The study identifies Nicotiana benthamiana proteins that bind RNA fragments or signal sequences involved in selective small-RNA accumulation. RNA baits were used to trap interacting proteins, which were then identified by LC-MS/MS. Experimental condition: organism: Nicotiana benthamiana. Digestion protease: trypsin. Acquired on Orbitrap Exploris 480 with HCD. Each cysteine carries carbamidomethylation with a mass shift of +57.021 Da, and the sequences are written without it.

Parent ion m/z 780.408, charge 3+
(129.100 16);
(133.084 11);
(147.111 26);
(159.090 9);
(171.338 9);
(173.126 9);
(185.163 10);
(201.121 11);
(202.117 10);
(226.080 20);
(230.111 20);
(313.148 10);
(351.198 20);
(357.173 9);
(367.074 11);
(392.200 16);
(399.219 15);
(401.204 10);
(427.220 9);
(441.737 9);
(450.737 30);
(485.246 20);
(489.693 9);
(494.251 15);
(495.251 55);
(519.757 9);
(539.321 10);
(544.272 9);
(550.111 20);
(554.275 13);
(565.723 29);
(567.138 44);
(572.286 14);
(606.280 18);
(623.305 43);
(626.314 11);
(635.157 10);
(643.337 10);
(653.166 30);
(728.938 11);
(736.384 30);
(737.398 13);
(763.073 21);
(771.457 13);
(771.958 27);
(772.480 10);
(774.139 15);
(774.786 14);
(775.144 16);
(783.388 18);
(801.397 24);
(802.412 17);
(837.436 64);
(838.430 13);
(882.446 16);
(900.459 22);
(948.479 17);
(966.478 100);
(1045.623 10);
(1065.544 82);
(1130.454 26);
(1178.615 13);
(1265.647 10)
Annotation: 129.10 y1-H2O, 147.11 y1, 173.13 internal SL-CO, 201.12 internal SL, 202.12 a2, 230.11 b2, 313.15 b3-H2O, 351.20 y3, 495.25 y5, 606.28 y6-NH3, 623.31 y6, 626.31 b6-NH3, 643.34 b6, 736.38 y7, 783.39 b8-H2O, 801.40 b8, 837.44 y8, 882.45 b9-H2O, 900.46 b9, 948.48 y19^2, 966.48 y9, 1065.54 y10, 1178.62 y11, 1265.65 y12
Leading candidate: QTTIQATGVSSSLVETIQGSGFK - very strong, 99%
Explained intensity: 52%
Bonds covered: 15 of 22